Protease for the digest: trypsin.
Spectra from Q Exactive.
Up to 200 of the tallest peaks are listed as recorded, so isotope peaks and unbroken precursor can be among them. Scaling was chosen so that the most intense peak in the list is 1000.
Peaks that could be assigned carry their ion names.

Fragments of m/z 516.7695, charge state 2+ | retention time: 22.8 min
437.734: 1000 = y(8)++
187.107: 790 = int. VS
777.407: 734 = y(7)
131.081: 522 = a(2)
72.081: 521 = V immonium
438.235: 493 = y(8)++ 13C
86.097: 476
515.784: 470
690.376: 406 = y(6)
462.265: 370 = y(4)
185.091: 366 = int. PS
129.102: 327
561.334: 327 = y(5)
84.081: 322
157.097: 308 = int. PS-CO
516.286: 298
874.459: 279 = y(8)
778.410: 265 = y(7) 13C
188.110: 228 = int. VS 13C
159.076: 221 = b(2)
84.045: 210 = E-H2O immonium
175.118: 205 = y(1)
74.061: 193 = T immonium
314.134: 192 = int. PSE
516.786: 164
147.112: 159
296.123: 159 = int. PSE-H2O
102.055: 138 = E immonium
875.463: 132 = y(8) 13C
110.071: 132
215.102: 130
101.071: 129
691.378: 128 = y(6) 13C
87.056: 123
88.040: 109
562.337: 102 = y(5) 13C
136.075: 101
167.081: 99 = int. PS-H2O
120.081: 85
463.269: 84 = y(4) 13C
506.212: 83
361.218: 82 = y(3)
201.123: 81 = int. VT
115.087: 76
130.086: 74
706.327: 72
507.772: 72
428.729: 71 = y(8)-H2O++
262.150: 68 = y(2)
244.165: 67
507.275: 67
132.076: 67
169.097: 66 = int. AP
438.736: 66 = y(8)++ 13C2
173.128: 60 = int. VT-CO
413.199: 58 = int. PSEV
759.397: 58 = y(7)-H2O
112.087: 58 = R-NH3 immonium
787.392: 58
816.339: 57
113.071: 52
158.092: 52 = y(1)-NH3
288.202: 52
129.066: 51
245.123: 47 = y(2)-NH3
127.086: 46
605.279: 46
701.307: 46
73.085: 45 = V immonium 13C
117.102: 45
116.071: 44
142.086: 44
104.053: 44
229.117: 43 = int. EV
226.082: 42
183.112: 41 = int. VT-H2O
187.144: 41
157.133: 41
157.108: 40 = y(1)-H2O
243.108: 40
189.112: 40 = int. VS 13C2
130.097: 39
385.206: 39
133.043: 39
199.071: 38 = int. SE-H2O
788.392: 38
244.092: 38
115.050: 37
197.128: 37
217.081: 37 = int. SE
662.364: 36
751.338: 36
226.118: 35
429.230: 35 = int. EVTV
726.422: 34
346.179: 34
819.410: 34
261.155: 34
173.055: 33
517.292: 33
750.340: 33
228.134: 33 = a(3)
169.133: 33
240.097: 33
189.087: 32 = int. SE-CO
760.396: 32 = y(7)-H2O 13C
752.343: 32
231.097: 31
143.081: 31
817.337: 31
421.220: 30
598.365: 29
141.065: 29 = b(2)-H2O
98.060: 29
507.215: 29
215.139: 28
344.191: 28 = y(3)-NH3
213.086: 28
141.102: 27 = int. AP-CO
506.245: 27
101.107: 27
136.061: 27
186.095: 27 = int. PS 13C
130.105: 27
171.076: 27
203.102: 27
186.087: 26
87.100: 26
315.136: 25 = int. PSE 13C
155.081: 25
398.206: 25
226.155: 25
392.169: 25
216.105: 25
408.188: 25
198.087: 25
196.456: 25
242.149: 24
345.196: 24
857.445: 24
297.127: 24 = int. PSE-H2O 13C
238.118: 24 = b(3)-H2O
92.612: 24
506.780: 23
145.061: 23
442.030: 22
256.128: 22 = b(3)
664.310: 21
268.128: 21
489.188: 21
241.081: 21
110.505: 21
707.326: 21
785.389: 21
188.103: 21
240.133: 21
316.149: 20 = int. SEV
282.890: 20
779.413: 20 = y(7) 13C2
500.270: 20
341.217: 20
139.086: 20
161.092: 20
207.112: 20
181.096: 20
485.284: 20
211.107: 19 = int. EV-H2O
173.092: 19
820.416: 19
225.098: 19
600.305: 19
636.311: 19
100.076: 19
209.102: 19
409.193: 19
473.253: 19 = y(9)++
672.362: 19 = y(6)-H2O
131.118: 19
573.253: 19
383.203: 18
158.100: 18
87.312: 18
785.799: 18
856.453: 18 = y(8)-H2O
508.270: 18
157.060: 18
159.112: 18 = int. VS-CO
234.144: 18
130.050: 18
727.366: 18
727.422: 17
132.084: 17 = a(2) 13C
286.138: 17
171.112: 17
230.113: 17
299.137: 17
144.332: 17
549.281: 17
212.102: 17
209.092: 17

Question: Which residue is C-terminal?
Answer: Arginine, symbol R.

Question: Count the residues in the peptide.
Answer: The peptide is 10 residues long.

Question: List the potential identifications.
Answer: SAPSEVTVSR
Probability: 0.99